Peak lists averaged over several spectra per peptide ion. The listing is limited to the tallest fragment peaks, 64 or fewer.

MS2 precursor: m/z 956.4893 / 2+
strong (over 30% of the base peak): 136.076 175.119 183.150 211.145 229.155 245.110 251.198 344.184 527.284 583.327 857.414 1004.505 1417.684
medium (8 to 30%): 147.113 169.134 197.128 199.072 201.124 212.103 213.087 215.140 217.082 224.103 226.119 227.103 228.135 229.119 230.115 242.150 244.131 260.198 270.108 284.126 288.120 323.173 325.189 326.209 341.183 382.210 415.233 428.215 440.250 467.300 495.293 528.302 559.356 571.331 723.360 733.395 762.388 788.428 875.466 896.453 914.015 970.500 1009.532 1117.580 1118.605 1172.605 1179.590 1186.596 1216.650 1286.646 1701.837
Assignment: PINGIMNYIYYFYLK (prob. 99%)
PTMs: none | Molecular formula: C95H134N18O22S
Peak annotations: 147.113 y1, 260.198 y2, 733.395 y5, 896.453 y6, 1009.532 y7, 1172.605 y8, 1286.646 y9, 1417.684 y10, 1701.837 y13, 211.145 b2, 325.189 b3, 382.210 b4, 495.293 b5, 1179.590 b10, 183.150 a2, 467.300 a5, 136.076 imm. Y

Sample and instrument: Species sampled: Escherichia coli. Fragmented using HCD.